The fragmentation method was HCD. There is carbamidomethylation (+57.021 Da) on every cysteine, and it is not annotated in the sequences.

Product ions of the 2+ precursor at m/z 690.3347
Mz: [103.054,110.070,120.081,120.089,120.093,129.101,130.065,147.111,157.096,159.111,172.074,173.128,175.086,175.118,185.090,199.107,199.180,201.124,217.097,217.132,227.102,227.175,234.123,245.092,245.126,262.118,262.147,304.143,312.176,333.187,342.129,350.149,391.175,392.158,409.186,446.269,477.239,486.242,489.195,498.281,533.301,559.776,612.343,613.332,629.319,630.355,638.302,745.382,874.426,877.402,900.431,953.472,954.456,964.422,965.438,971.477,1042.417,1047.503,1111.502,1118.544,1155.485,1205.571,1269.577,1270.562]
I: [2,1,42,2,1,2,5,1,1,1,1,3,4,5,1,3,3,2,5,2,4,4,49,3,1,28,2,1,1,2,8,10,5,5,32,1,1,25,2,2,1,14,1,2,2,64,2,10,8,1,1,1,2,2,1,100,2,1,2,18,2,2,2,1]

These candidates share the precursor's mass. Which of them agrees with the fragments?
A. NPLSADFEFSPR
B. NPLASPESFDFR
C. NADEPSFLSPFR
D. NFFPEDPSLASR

NFFPEDPSLASR, choice D. b and y ions with a match: 2 for A, 2 for B, 2 for C and 14 for D.

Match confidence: 99%
Ion assignments: 120.081 [immonium F], 157.096 [int. PS-28], 173.128 [int. SL-28], 175.118 [y1], 185.090 [int. PS], 199.107 [int. PE-28], 201.124 [int. SL], 227.102 [int. PE], 234.123 [a2], 245.092 [b2-17], 245.126 [y2-17], 262.118 [b2], 262.147 [y2], 333.187 [y3], 342.129 [int. PED], 391.175 [b3-18], 392.158 [b3-17], 409.186 [b3], 446.269 [y4], 477.239 [y9-18^2], 486.242 [y9^2], 489.195 [int. FPED], 533.301 [y5], 559.776 [y10^2], 612.343 [y6-18], 613.332 [y6-17], 630.355 [y6], 745.382 [y7], 874.426 [y8], 953.472 [y9-18], 954.456 [y9-17], 971.477 [y9], 1118.544 [y10]